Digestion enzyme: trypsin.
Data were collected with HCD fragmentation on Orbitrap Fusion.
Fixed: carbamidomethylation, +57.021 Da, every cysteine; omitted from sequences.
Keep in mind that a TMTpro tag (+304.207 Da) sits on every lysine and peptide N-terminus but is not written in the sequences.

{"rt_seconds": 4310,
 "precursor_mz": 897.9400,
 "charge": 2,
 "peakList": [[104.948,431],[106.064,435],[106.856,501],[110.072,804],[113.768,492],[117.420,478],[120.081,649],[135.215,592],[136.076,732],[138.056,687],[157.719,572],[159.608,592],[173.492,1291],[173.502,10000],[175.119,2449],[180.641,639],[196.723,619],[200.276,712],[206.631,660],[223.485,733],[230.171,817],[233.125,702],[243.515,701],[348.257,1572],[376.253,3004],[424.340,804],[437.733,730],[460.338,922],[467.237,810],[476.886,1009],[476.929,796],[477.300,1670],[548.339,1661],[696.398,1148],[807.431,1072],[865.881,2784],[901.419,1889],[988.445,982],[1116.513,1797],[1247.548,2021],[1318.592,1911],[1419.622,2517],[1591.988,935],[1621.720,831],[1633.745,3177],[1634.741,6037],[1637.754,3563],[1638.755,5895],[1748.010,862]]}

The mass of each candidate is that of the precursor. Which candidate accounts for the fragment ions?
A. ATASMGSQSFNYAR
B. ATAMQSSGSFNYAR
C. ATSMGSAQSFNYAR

B, which is ATAMQSSGSFNYAR. The number of matched b and y ions is 7 for A, 11 for B and 5 for C.

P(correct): 0.99
Peak identities:
120.081: immonium F
136.076: immonium Y
175.119: y1
348.257: a1
376.253: b1
477.300: b2
548.339: b3
807.431: b5
901.419: y8
988.445: y9
1116.513: y10
1247.548: y11
1318.592: y12
1419.622: y13